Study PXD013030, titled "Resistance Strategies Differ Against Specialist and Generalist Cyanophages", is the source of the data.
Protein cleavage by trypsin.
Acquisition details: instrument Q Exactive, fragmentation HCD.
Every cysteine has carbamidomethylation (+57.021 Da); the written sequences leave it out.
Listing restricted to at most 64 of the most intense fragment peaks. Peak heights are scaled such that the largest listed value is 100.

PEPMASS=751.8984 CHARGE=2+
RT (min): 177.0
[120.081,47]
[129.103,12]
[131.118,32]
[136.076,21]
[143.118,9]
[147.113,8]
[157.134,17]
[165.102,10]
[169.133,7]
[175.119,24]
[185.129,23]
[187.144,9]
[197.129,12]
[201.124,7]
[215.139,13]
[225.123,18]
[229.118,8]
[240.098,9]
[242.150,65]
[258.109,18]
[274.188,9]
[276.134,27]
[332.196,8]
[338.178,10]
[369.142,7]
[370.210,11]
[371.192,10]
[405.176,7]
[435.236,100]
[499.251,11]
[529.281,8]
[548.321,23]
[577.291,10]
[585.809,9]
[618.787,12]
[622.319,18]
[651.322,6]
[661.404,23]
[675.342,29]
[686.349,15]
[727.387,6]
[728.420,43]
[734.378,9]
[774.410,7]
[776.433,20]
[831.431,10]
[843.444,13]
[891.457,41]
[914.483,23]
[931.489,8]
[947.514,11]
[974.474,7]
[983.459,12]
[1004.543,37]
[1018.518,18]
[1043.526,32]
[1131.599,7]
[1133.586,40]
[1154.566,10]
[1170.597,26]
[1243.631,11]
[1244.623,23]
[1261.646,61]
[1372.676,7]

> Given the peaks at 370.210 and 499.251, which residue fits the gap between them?
The spacing comes out at 129.041. That corresponds to glutamate (E), residue mass 129.043.

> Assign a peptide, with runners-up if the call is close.
LQQELDDLLPYR (0.99)

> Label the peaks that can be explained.
175.119 [y1+]; 435.236 [y3+]; 548.321 [y4+]; 661.404 [y5+]; 776.433 [y6+]; 891.457 [y7+]; 1004.543 [y8+]; 1133.586 [y9+]; 1261.646 [y10+]; 242.150 [b2+]; 370.210 [b3+]; 499.251 [b4+]; 1243.631 [y10-H2O+]; 1244.623 [y10-NH3+]; 622.319 [y10-H2O++]; 1372.676 [y11-NH3+]; 686.349 [y11-H2O++]; 225.123 [b2-NH3+]; 201.124 [int(LD-CO)]; 229.118 [int(LD)]; 240.098 [int(QE-H2O)]; 258.109 [int(QE)]; 371.192 [int(QEL)]; 136.076 [imm(Y)]

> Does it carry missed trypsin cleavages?
No missed sites.